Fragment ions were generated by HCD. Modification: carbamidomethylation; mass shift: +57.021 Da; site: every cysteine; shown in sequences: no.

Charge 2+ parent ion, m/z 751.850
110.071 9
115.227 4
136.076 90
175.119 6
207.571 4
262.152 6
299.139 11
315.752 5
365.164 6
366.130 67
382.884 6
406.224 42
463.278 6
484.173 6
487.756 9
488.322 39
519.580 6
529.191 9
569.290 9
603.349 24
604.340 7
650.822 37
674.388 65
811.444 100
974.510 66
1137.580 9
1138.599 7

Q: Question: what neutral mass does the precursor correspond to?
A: 1501.685 Da, where the mass equals 2 times (m/z − 1.00728).

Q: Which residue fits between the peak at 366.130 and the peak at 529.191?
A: For a gap of 163.061, the match is tyrosine (Y), with residue mass 163.063.

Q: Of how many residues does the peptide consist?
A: 12 amino acid residues.

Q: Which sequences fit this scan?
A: SDYYYHADLLSR
Confidence in the match: 0.99

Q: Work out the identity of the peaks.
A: 175.119 (y_1 +R), 262.152 (y_2 +S), 488.322 (y_4 +LL), 603.349 (y_5 +D), 674.388 (y_6 +A), 811.444 (y_7 +H), 406.224 (y_7^2), 974.510 (y_8 +Y), 487.756 (y_8^2), 1137.580 (y_9 +Y), 569.290 (y_9^2), 650.822 (y_10^2 +Y), 366.130 (b_3 +SDY), 529.191 (b_4 +Y), 110.071 (Imm-H), 136.076 (Imm-Y)

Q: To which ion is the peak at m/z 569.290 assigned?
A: m/z 569.290 is assigned as y_9^2, that is, the last 9 residues (YYHADLLSR), charge 2+.

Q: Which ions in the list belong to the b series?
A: b3 and b4.

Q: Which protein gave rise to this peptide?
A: Oxysterol-binding protein-related protein 5 (OSBPL5, Q9H0X9), residues 404 to 415.